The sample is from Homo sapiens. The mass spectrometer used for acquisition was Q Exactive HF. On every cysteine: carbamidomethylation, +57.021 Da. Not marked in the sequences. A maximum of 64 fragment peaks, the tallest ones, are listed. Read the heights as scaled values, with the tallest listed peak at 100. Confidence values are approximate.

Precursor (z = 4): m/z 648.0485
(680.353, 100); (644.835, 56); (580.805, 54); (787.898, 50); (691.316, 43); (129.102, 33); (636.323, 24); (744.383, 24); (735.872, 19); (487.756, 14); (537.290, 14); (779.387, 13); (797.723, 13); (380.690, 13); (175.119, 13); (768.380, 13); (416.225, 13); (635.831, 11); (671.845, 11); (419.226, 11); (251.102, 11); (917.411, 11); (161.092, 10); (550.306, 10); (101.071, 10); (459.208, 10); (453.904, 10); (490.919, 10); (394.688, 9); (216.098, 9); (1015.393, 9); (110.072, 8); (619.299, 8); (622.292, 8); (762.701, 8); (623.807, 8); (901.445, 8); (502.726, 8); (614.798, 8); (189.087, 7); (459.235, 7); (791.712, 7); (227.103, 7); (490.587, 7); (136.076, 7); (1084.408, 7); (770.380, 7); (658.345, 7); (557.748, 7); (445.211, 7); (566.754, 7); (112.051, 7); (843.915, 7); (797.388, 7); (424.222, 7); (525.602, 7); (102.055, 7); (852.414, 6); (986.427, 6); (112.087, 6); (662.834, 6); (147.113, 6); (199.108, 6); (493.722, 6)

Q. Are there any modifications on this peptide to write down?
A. Yep: phosphorylation on S6.

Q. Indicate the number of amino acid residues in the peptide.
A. 22 residues.

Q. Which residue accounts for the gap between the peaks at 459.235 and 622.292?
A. Observed 163.057, residue mass 163.063, matched to tyrosine (Y).

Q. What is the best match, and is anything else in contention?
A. TSNRYS(+79.97)PESQAQSVHHQRPGSR (high, 98%)

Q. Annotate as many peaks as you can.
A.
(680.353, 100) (y12++); (644.835, 56) (y11++); (580.805, 54) (y10++); (787.898, 50) (y14++); (691.316, 43) (b6-H3PO4); (129.102, 33) (?); (636.323, 24) (y11-NH3++); (744.383, 24) (y13++); (735.872, 19) (y13-NH3++); (487.756, 14) (y8++); (537.290, 14) (y9++); (779.387, 13) (y14-NH3++); (797.723, 13) (?); (380.690, 13) (?); (175.119, 13) (y1); (768.380, 13) (?); (416.225, 13) (y4); (635.831, 11) (y11-H2O++); (671.845, 11) (y12-NH3++); (419.226, 11) (y7++); (251.102, 11) (?); (917.411, 11) (b8-H3PO4); (161.092, 10) (a2); (550.306, 10) (?); (101.071, 10) (immonium Q); (459.208, 10) (b8-H3PO4++); (453.904, 10) (y12+++); (490.919, 10) (?); (394.688, 9) (b7-H3PO4++); (216.098, 9) (internal SQ); (1015.393, 9) (b8); (110.072, 8) (immonium H); (619.299, 8) (?); (622.292, 8) (b5); (762.701, 8) (?); (623.807, 8) (?); (901.445, 8) (?); (502.726, 8) (b9-H3PO4++); (614.798, 8) (?); (189.087, 7) (b2); (459.235, 7) (b4); (791.712, 7) (?); (227.103, 7) (internal PE); (490.587, 7) (?); (136.076, 7) (immonium Y); (1084.408, 7) (b9-H2O); (770.380, 7) (?); (658.345, 7) (?); (557.748, 7) (?); (445.211, 7) (?); (566.754, 7) (b10-H3PO4++); (112.051, 7) (?); (843.915, 7) (y15-NH3++); (797.388, 7) (?); (424.222, 7) (?); (525.602, 7) (y14+++); (102.055, 7) (immonium E); (852.414, 6) (y15++); (986.427, 6) (?); (112.087, 6) (immonium R-NH3); (662.834, 6) (?); (147.113, 6) (?); (199.108, 6) (internal PE-CO); (493.722, 6) (?)

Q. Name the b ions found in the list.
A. b2, b4, b5 and b8.

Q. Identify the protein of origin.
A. Nuclear receptor corepressor 1 (NCOR1, O75376), residues 2097 to 2118.

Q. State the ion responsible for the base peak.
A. m/z 680.353 = y12++; the last 12 residues (AQSVHHQRPGSR), charge 2+.

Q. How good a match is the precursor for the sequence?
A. m/z calculated: 648.0480. Resulting error: +0.7 ppm.